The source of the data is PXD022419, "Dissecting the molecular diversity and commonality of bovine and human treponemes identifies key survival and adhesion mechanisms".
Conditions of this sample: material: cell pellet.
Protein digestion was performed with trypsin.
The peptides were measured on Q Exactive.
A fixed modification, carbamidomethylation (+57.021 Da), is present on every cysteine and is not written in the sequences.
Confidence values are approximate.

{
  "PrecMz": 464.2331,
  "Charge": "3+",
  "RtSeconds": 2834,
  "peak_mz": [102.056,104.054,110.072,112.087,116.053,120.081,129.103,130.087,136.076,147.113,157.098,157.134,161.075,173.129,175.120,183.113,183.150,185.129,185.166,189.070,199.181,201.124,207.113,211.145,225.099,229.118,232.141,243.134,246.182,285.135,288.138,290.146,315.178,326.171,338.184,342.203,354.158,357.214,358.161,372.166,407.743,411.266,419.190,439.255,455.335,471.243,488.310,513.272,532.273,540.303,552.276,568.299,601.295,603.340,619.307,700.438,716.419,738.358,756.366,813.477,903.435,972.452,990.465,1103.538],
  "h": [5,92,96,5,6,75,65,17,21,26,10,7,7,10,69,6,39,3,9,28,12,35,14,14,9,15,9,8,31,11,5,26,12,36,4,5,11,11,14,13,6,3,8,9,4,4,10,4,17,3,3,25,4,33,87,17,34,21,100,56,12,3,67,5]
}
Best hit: MGVISFHSLEDR
How sure: confident, 99%
Monoisotopic mass: 1389.6711 Da
Share of listed intensity explained: 66%
From protein: Ribosomal RNA small subunit methyltransferase H (rsmH, A0AA87TFF3)
Observed mass: 1389.677 Da
Peak identities:
102.056: imm(E)
104.054: imm(M)
110.072: imm(H)
112.087: imm(R-NH3)
120.081: imm(F)
129.103: int GV-CO
157.098: int GV
161.075: a2
173.129: int IS-CO
175.120: y1
183.113: int IS-H2O
189.070: b2
201.124: int IS
225.099: int HS
243.134: int LE
285.135: int FH
288.138: b3
290.146: y2
338.184: int HSL
354.158: int SFH-H2O
357.214: int GVIS
358.161: int LED
372.166: int SFH
419.190: y3
532.273: y4
552.276: y9++
601.295: y5-H2O
619.307: y5
738.358: y6-H2O
756.366: y6
903.435: y7
972.452: y8-H2O
990.465: y8
Probably co-isolated: IPLDLEVK, charge 2, m/z 463.78; its peaks: y1 147.113, b2 211.145, y2 246.182, b4 439.255, y4 488.310, y5 603.340, y6 716.419, y7 813.477